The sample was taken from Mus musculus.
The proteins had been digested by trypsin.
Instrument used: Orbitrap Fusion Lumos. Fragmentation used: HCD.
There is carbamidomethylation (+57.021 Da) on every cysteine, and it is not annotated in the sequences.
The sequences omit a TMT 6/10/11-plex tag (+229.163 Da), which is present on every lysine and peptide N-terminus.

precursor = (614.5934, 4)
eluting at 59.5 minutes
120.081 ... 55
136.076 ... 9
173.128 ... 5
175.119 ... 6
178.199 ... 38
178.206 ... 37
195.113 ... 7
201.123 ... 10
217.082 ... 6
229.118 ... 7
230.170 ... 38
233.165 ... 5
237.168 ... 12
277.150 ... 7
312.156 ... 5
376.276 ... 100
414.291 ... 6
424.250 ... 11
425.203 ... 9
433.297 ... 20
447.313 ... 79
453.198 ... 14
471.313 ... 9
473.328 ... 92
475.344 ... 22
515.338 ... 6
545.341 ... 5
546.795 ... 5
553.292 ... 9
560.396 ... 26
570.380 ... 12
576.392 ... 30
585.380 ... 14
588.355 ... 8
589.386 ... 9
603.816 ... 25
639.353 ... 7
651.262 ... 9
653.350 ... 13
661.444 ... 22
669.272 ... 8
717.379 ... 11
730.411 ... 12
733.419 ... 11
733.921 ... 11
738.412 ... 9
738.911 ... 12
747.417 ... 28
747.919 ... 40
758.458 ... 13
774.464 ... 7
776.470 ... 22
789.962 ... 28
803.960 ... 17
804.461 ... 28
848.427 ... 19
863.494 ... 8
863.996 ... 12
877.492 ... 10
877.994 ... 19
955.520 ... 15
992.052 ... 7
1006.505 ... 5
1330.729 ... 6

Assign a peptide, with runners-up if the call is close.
{"AIGVCPQHNVQFDALTVK": 0.99}

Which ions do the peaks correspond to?
  376.276 y1
  120.081 F immonium
  230.170 cleaved tag
  576.392 y3
  603.816 b9(2+)
  475.344 y2
  848.427 b13(2+)
  955.520 b7
  653.350 b10(2+)
  730.411 b5
  570.380 b4
  717.379 b11(2+)
  471.313 b3
  414.291 b2
  546.795 b8(2+)

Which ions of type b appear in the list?
b2, b3, b4, b5, b7, b8, b9, b10, b11 and b13.

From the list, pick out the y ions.
y1, y2 and y3.